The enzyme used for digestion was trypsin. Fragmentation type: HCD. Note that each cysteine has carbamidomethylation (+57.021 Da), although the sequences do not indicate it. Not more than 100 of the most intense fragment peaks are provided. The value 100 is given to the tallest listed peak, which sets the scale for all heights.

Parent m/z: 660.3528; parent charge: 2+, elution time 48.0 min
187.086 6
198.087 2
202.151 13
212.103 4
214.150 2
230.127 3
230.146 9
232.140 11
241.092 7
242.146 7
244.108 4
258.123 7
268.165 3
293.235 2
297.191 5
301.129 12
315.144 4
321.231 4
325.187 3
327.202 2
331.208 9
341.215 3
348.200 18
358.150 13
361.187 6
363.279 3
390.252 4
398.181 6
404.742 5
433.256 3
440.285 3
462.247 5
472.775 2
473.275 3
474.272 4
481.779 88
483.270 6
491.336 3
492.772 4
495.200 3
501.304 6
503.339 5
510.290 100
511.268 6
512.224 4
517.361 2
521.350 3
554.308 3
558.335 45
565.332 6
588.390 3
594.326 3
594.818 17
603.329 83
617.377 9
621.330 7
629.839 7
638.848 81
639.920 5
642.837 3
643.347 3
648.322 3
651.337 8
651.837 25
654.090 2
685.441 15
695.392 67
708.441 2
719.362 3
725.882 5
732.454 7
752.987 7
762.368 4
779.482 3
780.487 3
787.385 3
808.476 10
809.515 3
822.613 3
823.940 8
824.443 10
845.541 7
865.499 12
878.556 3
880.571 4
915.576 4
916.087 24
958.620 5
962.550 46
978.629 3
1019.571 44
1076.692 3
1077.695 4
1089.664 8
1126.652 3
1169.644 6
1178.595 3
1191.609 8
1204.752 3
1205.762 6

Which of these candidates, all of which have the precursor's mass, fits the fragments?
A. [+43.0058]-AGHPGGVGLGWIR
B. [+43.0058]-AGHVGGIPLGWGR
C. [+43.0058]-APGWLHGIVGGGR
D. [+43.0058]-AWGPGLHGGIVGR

Select D ([+43.0058]-AWGPGLHGGIVGR). Matched b and y ions stand at 1 for A, 2 for B, 7 for C and 18 for D.

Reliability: 0.99
Fragment ions: y2 +GR at 232.140, y3 +V at 331.208, y6 +GGI at 558.335, y7 +H at 695.392, y7^2 at 348.200, y8 +L at 808.476, y8^2 at 404.742, y9 +G at 865.499, y9^2 at 433.256, y10 +P at 962.550, y10^2 at 481.779, y11 +G at 1019.571, y11^2 at 510.290, y12^2 +W at 603.329, b2 +[+43.0058]-AW at 301.129, b3 +G at 358.150, b5 +PG at 512.224, b7 +LH at 762.368, y12-17^2 at 594.818, precursor-17^2 at 651.837, GPG internal at 212.103, WG internal at 244.108, PGL internal at 268.165, GPGL internal at 325.187, GGIV internal at 327.202, WGPG internal at 398.181, PGLHG internal at 462.247